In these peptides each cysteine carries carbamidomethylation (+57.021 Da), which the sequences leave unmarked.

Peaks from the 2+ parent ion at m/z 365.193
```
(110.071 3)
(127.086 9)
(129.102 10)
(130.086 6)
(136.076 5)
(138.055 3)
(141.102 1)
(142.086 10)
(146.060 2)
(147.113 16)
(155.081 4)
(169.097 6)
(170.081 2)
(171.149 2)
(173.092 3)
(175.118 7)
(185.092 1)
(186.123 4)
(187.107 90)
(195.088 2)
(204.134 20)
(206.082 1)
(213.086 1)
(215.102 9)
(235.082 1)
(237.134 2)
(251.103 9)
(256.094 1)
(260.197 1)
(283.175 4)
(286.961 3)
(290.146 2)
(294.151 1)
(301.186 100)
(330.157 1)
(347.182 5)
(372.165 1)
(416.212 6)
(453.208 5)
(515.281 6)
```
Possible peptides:
1. DVVDPGK - high, 98%
Modifications: none
Elemental formula: C31H52N8O12
Order not fixed by the main ion series: D1-V2
Interpreted peaks:
y1 147.11
y2 204.13
y3 301.19
y4 416.21
y5 515.28
b2 215.10
y1-H2O 129.10
y1-NH3 130.09
y2-H2O 186.12
y3-H2O 283.18
a2 187.11
PG-CO internal 127.09
PG internal 155.08
DP-CO internal 185.09
DP internal 213.09

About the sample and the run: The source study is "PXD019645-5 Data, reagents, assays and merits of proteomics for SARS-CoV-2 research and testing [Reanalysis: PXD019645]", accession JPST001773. Protein digestion was performed with trypsin. Acquisition was done on Orbitrap Fusion Lumos.